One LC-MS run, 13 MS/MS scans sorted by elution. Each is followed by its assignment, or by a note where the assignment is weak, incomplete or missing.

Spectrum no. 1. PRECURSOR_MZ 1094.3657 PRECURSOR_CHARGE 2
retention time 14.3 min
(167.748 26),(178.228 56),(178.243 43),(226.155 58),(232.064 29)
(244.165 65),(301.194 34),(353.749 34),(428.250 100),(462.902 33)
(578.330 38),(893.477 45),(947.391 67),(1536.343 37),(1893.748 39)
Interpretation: AMGDEDS(+79.97)DES(+79.97)GGGS(+79.97)PKPSPK, uncertain
Peak assignments:
* 226.155 = y2-H2O
* 244.165 = y2
* 428.250 = y4
* 893.477 = y10-H3PO4

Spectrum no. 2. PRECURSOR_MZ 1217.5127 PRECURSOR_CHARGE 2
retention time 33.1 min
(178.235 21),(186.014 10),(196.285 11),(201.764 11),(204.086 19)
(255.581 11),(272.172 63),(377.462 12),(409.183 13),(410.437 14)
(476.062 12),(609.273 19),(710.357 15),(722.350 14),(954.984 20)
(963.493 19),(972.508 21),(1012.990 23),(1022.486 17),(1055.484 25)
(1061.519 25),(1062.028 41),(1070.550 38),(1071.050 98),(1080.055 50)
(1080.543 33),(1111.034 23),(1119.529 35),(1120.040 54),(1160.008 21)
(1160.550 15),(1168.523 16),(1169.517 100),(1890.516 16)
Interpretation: VDHGAEIITQS(+79.97)PSRSS(+79.97)VAS(+79.97)PR, outside chance; VDHGAEIITQS(+79.97)PSRS(+79.97)SVAS(+79.97)PR, outside chance; VDHGAEIITQS(+79.97)PS(+79.97)RSSVAS(+79.97)PR, outside chance; VDHGAEIIT(+79.97)QS(+79.97)PSRSSVAS(+79.97)PR, outside chance
Positional isomers that this scan does not fully resolve.
Peak assignments, taking the likeliest candidate:
* 272.172 = y2
* 409.183 = b4
* 609.273 = b6
* 722.350 = b7
* 1168.523 = parent-H3PO4 2+

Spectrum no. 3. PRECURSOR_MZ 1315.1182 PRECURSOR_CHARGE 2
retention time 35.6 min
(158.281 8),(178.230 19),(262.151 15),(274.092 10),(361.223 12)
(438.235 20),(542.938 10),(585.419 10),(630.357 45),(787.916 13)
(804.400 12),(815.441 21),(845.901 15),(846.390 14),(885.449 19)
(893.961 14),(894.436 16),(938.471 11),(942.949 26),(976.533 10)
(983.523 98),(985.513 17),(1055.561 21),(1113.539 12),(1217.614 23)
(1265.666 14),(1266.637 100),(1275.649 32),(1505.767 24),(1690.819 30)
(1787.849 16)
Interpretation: SSGATPVSGPPPPSASST(+79.97)PAGQPTAVSR isolated at M+1, uncertain; SSGATPVSGPPPPSAS(+79.97)STPAGQPTAVSR isolated at M+1, outside chance; SSGATPVSGPPPPSASS(+79.97)TPAGQPTAVSR isolated at M+1, outside chance; SSGATPVSGPPPPS(+79.97)ASSTPAGQPTAVSR isolated at M+1, outside chance
Positional isomers that this scan does not fully resolve.
Peak assignments, taking the likeliest candidate:
* 262.151 = y2
* 361.223 = y3
* 438.235 = internal-PVSGP
* 630.357 = y6
* 815.441 = y8
* 845.901 = y17 2+
* 893.961 = y19-H3PO4 2+
* 894.436 = y18 2+
* 938.471 = b11
* 942.949 = y19 2+
* 983.523 = y10
* 1690.819 = y17
* 1787.849 = y18

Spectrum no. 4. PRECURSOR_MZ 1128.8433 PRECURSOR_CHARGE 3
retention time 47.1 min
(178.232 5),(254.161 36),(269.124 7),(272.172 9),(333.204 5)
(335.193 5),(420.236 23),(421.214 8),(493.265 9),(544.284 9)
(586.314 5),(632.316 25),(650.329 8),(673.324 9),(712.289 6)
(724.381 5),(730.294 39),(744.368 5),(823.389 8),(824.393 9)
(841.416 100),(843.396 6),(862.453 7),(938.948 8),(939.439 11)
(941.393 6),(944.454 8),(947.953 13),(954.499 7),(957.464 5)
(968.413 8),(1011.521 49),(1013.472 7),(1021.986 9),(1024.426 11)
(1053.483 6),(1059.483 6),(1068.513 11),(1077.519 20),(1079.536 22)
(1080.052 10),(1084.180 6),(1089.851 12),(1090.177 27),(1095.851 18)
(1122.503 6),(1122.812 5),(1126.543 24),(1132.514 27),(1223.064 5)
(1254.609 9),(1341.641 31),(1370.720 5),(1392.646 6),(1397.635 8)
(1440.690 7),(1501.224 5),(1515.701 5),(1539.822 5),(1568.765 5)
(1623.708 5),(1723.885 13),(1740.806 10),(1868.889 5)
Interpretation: ERPGS(+79.97)TGEGDLVSLRENDMKPPDNTDSASTK isolated at M+1, uncertain; ERPGST(+79.97)GEGDLVSLRENDMKPPDNTDSASTK isolated at M+1, outside chance
Positional isomers that this scan does not fully resolve.
Peak assignments, taking the likeliest candidate:
* 269.124 = b2-NH3
* 335.193 = y3
* 493.265 = y5
* 823.389 = y8
* 824.393 = y8 isotope
* 939.439 = b17 2+
* 947.953 = b18-H3PO4 2+
* 968.413 = b10-H3PO4
* 1013.472 = b19-H3PO4 2+
* 1053.483 = y19 2+
* 1077.519 = b20-H3PO4 2+
* 1095.851 = parent-H3PO4 3+
* 1122.503 = parent-H2O 3+
* 1122.812 = parent-NH3 3+
* 1132.514 = y11

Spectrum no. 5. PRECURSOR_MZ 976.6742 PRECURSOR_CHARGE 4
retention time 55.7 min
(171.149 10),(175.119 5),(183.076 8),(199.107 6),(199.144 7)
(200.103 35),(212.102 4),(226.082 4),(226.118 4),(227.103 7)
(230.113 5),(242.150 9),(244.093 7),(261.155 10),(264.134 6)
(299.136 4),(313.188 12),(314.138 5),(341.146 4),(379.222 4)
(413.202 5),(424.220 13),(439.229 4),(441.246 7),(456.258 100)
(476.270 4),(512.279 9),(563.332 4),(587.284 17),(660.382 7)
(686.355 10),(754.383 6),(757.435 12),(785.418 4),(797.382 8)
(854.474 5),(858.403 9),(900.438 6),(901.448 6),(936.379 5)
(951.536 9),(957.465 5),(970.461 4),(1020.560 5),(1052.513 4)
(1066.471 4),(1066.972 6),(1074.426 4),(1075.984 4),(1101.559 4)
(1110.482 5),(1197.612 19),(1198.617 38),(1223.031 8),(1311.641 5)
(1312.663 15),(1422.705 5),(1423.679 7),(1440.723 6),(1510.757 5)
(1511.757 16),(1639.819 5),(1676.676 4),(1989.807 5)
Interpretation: VVETQWDVSSAASPESPEEC(+57.02)ARPEEPAS(+79.97)PEDPPSR isolated at M+1, uncertain; VVETQWDVSSAASPES(+79.97)PEEC(+57.02)ARPEEPASPEDPPSR isolated at M+1, outside chance
Positional isomers that this scan does not fully resolve.
Peak assignments, taking the likeliest candidate:
* 171.149 = a2
* 175.119 = y1
* 199.144 = b2
* 212.102 = internal-SAA-H2O
* 230.113 = internal-SAA
* 439.229 = y4-NH3
* 456.258 = y4
* 797.382 = y7
* 858.403 = b7
* 957.465 = b8
* 1066.471 = y19-H3PO4 2+
* 1066.972 = y19-H3PO4 2+ isotope
* 1223.031 = y22-H3PO4 2+

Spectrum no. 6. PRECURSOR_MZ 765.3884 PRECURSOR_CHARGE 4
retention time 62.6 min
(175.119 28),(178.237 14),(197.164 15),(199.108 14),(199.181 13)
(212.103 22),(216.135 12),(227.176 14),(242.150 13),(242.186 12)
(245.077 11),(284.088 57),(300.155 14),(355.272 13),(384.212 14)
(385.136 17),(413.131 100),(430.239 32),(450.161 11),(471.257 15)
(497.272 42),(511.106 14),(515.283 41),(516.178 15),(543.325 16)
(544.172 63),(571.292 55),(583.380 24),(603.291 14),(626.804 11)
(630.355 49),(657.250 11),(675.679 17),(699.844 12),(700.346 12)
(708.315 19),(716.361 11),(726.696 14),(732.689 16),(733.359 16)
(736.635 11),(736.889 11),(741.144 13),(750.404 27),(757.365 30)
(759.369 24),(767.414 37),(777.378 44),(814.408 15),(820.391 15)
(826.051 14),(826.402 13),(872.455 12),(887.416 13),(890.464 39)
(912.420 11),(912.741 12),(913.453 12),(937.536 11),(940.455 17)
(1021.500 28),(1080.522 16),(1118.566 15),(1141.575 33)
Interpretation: KLLLDPSSTPT(+79.97)KALN(+0.98)GAEPNYHSLPSAR, favoured; KLLLDPSST(+79.97)PTKALNGAEPNYHSLPSAR isolated at M+1, outside chance
Peak assignments, taking the likeliest candidate:
* 175.119 = y1
* 242.186 = b2
* 300.155 = internal-ALN(+0.98)
* 355.272 = b3
* 384.212 = y7 2+
* 430.239 = y4
* 543.325 = y5
* 571.292 = y10 2+
* 583.380 = b5
* 626.804 = y11-H2O 2+
* 630.355 = y6
* 699.844 = y13 2+
* 700.346 = y13 2+ isotope
* 733.359 = y27 4+
* 767.414 = y7
* 826.051 = y23 3+
* 913.453 = y17 2+
* 937.536 = b9-H2O
* 1141.575 = y10

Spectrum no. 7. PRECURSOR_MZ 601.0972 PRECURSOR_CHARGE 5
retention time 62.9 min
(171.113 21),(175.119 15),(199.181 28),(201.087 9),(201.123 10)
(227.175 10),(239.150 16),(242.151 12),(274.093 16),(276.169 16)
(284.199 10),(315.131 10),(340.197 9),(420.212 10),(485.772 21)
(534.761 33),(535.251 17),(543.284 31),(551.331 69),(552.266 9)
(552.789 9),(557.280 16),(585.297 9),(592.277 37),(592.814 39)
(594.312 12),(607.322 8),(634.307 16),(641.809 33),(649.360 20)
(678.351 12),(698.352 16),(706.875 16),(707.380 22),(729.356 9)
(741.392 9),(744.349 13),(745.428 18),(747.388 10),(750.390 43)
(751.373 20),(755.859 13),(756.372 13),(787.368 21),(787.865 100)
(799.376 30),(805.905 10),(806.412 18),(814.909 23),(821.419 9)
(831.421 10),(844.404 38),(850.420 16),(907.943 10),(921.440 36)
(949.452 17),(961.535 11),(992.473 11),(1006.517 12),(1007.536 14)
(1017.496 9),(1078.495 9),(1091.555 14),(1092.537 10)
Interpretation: LGIAVIHGEAQDAESDLDDGRHSPPM(+15.99)VR, uncertain
Peak assignments:
* 171.113 = b2
* 175.119 = y1
* 284.199 = b3
* 420.212 = y7 2+
* 551.331 = y5-CH4SO
* 594.312 = b12-NH3 2+
* 641.809 = y11 2+
* 698.352 = y12 2+
* 755.859 = y13 2+
* 799.376 = y14 2+
* 821.419 = y7-H2O
* 961.535 = b10

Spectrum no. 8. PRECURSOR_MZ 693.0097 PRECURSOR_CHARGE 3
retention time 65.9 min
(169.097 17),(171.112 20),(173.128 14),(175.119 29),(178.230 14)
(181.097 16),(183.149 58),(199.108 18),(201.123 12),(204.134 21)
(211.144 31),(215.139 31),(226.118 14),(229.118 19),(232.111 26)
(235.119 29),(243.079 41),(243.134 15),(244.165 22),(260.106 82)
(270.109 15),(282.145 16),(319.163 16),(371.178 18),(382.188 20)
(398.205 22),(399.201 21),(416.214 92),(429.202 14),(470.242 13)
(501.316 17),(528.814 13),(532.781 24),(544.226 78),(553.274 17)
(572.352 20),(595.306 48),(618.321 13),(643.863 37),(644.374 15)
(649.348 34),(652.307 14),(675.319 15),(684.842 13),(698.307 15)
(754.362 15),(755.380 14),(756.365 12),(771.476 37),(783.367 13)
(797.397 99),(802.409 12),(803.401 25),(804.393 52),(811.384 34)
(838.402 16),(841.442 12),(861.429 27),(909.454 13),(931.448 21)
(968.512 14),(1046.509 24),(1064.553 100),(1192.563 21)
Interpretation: VC(+57.02)PLPTTEDPGLPFHPN(+0.98)GK, probable
Explained intensity: 45%
Peak assignments:
* 204.134 = y2
* 232.111 = a2
* 260.106 = b2
* 270.109 = internal-DPG
* 319.163 = y3
* 371.178 = internal-C(+57.02)PL
* 382.188 = internal-PFH
* 398.205 = y4-H2O
* 399.201 = y7 2+
* 416.214 = y4
* 429.202 = internal-PTTE
* 470.242 = b4
* 532.781 = y10 2+
* 544.226 = internal-PTTED
* 553.274 = y5
* 649.348 = internal-PGLPFH
* 797.397 = y7
* 804.393 = y15 2+
* 909.454 = y17 2+
* 1064.553 = y10

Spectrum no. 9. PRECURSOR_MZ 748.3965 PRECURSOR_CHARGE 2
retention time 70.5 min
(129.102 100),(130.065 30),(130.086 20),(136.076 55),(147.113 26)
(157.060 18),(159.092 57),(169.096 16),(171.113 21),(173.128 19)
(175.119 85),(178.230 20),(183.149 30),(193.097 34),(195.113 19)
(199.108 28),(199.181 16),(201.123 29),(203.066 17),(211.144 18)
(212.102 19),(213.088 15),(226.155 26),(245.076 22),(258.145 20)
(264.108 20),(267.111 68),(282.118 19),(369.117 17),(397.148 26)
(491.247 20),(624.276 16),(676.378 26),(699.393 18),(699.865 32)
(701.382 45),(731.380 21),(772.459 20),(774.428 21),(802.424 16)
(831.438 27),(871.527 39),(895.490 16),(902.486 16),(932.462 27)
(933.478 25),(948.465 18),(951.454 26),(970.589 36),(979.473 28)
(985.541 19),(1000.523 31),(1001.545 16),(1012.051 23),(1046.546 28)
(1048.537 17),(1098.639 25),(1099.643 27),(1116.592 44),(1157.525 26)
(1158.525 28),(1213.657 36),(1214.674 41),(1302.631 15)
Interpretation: SGHDQ(+0.98)VVELLLER, probable; SGHDQVVELLLER isolated at M+1, outside chance
Deamidation and a 13C precursor both add about 1 Da.
Explained intensity: 19%
Peak assignments, taking the likeliest candidate:
* 175.119 = y1
* 264.108 = b3-H2O
* 282.118 = b3
* 397.148 = b4
* 676.378 = y11 2+
* 772.459 = y6
* 871.527 = y7
* 970.589 = y8
* 1099.643 = y9
* 1214.674 = y10

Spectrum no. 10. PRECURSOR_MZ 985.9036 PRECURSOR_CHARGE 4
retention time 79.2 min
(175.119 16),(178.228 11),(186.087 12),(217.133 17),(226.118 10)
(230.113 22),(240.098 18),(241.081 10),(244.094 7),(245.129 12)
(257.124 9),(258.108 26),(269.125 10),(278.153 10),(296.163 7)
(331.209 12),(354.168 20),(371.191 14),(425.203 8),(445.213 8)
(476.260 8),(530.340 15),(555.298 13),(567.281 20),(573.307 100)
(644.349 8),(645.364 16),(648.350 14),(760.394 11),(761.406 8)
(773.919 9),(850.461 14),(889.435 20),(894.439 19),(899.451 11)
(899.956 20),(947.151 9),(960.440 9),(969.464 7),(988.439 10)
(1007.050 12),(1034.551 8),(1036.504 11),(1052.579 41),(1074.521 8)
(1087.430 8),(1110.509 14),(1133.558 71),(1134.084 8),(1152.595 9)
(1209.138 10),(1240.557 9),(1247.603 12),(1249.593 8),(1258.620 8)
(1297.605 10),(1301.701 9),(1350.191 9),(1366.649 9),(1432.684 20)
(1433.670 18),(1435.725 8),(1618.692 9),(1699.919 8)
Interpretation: GQTY(+79.97)ATEWSDDESGNPFGGNEAN(+0.98)GGANPFEDDAKGVR, favoured; GQTY(+79.97)ATEWSDDESGNPFGGN(+0.98)EANGGANPFEDDAKGVR, outside chance
Peak assignments, taking the likeliest candidate:
* 175.119 = y1
* 186.087 = b2
* 244.094 = internal-AN(+0.98)G
* 269.125 = b3-H2O
* 331.209 = y3
* 530.340 = y5
* 567.281 = y10 2+
* 645.364 = y6
* 760.394 = y7
* 889.435 = y8
* 988.439 = y20 2+
* 1036.504 = y9
* 1110.509 = y22 2+
* 1133.558 = y10
* 1247.603 = y11
* 1432.684 = y14

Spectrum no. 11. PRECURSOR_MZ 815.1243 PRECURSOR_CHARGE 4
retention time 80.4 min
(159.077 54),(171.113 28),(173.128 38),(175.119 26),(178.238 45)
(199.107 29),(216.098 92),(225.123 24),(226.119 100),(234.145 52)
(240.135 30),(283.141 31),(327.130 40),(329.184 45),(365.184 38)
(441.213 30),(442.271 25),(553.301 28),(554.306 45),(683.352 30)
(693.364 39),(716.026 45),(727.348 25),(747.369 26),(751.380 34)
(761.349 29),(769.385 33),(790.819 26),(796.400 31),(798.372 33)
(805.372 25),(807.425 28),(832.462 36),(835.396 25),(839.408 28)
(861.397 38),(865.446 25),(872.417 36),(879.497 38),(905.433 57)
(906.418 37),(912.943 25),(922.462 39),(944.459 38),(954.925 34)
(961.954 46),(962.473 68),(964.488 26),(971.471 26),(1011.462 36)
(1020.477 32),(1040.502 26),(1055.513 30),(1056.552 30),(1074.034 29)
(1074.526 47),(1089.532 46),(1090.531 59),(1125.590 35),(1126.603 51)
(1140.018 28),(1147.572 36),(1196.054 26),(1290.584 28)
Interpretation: SAGPQSQLLAS(+79.97)VIAEKSRS(+79.97)PST(+79.97)ESQLMSK, outside chance; SAGPQSQLLAS(+79.97)VIAEKSRS(+79.97)PS(+79.97)TESQLMSK, outside chance; SAGPQSQLLASVIAEKS(+79.97)RS(+79.97)PST(+79.97)ESQLMSK, outside chance; SAGPQSQLLAS(+79.97)VIAEKS(+79.97)RSPST(+79.97)ESQLMSK, outside chance
Positional isomers that this scan does not fully resolve.
Peak assignments, taking the likeliest candidate:
* 159.077 = b2
* 216.098 = b3
* 226.119 = internal-AGP
* 234.145 = y2
* 283.141 = internal-GPQ
* 329.184 = internal-SQL
* 365.184 = y3
* 441.213 = b5
* 693.364 = y6
* 751.380 = b8-H2O
* 761.349 = y26 4+
* 769.385 = b8
* 790.819 = y13-NH3 2+
* 805.372 = y7-NH3
* 865.446 = b9-NH3
* 905.433 = y8-H3PO4
* 1089.532 = y10-H3PO4
* 1090.531 = y10-H3PO4 isotope
* 1196.054 = y21-H3PO4 2+

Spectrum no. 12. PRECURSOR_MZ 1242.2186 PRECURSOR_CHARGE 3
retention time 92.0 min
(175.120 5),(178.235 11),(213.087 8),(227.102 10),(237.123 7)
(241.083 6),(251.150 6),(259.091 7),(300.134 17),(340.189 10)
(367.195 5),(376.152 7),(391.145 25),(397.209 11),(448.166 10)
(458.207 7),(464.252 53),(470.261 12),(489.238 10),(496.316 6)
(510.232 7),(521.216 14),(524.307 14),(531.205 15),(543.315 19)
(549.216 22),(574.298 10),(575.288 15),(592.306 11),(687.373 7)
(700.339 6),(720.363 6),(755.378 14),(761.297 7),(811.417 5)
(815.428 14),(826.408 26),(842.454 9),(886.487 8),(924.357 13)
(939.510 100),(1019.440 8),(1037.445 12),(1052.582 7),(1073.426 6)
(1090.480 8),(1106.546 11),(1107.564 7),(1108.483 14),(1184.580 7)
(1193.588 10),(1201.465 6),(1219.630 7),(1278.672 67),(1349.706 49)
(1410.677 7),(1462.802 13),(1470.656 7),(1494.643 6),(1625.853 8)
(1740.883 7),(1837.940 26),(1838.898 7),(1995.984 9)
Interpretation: GHDLSPLASDILTN(+0.98)TSGSMDEGDDY(+79.97)LPPTTPAVEK, favoured; GHDLSPLASDILTNTSGSMDEGDDY(+79.97)LPPTTPAVEK isolated at M+1, outside chance
Deamidation and a 13C precursor both add about 1 Da.
Peak assignments, taking the likeliest candidate:
* 397.209 = internal-PPTT
* 470.261 = y9 2+
* 510.232 = b5
* 543.315 = y5
* 720.363 = b7
* 842.454 = y8
* 939.510 = y9
* 1052.582 = y10
* 1106.546 = b11
* 1219.630 = b12
* 1410.677 = y12
* 1494.643 = y28-NH3 2+

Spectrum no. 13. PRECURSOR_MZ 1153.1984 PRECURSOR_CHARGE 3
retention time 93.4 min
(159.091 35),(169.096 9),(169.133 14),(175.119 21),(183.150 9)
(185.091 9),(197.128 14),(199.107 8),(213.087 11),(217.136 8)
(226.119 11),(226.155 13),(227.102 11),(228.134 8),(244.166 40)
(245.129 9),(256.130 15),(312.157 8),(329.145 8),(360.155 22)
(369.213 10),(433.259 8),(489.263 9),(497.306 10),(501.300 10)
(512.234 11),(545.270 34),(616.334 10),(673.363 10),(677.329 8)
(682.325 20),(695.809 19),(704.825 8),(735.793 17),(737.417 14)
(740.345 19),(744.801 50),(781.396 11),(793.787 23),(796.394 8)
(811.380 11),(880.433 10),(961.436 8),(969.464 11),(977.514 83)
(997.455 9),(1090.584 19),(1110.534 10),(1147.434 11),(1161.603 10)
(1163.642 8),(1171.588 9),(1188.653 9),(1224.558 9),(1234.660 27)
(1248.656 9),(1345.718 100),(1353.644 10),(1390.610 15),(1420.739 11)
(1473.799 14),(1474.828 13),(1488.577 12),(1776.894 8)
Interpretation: AAADPFDT(+79.97)S(+79.97)SGS(+79.97)VQLIAIKPSALPVVHPASDR, outside chance; AAADPFDTS(+79.97)S(+79.97)GS(+79.97)VQLIAIKPSALPVVHPASDR, outside chance; AAADPFDT(+79.97)S(+79.97)S(+79.97)GSVQLIAIKPSALPVVHPASDR, outside chance; AAADPFDT(+79.97)SS(+79.97)GS(+79.97)VQLIAIKPSALPVVHPASDR, outside chance
Positional isomers that this scan does not fully resolve.
Peak assignments, taking the likeliest candidate:
* 175.119 = y1
* 256.130 = internal-PSA
* 329.145 = b4
* 360.155 = y3-NH3
* 369.213 = internal-PSAL
* 489.263 = y9 2+
* 545.270 = y5
* 616.334 = y12-NH3 2+
* 673.363 = y13 2+
* 682.325 = y6
* 737.417 = y14 2+
* 781.396 = y7
* 977.514 = y9
* 1090.584 = y10
* 1248.656 = y12
* 1345.718 = y13
* 1473.799 = y14

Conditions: The sample was obtained from Mus musculus. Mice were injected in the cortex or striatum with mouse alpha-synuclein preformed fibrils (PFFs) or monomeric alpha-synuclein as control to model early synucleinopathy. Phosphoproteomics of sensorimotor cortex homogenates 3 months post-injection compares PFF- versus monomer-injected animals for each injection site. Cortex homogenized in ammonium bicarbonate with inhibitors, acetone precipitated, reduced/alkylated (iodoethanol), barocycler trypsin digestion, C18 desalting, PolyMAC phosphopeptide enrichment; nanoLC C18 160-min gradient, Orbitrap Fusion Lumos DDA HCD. Experimental condition: strain: C57; material: sensorimotor cortex homogenate; treatment: monomeric alpha-synuclein (control); time: 3 months post-injection; extract: phosphopeptide enrichment (PolyMAC). Digest: trypsin. Data were collected with HCD fragmentation on Orbitrap Fusion Lumos.